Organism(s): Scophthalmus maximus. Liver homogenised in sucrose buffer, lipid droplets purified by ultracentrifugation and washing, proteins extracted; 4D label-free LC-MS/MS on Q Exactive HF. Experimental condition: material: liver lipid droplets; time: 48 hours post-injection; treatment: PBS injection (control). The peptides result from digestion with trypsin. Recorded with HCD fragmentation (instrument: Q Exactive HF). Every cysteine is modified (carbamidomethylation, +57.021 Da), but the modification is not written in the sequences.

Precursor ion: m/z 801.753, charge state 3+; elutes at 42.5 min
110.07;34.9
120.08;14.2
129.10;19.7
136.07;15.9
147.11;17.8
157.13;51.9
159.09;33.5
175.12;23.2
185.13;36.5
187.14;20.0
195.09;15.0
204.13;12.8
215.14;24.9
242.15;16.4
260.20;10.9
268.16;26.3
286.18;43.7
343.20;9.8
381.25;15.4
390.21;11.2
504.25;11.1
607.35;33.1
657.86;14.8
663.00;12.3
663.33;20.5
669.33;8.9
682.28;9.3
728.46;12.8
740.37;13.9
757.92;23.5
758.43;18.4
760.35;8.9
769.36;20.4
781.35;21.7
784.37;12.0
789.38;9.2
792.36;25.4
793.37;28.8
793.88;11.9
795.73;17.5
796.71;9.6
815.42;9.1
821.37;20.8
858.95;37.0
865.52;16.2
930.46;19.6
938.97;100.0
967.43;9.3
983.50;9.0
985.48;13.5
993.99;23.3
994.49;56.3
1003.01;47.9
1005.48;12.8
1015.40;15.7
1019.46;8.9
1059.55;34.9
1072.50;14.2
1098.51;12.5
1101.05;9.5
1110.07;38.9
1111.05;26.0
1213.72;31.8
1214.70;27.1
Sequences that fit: {"AITLQCSDSLTPNHHLEVVLR": "99%"}
Modifications: only the fixed ones; Chemical formula: C103H171N31O33S; Theoretical neutral mass: 2402.2376 Da; Cleavage: one end was not made by the enzyme
Annotation:
m/z 110.07: imm. H
m/z 157.13: a2+
m/z 175.12: y1+
m/z 185.13: b2+
m/z 187.14: internal IT-CO
m/z 215.14: internal IT
m/z 242.15: internal LQ
m/z 268.16: b3-H2O+
m/z 286.18: b3+
m/z 343.20: internal TLQ
m/z 381.25: b4-H2O+
m/z 607.35: y10++
m/z 657.86: y11++
m/z 669.33: b6-H2O+
m/z 728.46: y6+
m/z 757.92: y13++
m/z 815.42: y14++
m/z 858.95: y15++
m/z 865.52: y7+
m/z 930.46: y16-NH3++
m/z 938.97: y16++
m/z 993.99: y17-H2O++
m/z 994.49: y17-NH3++
m/z 1003.01: y17++
m/z 1059.55: y18++
m/z 1072.50: b10-NH3+
m/z 1101.05: y19-H2O++
m/z 1110.07: y19++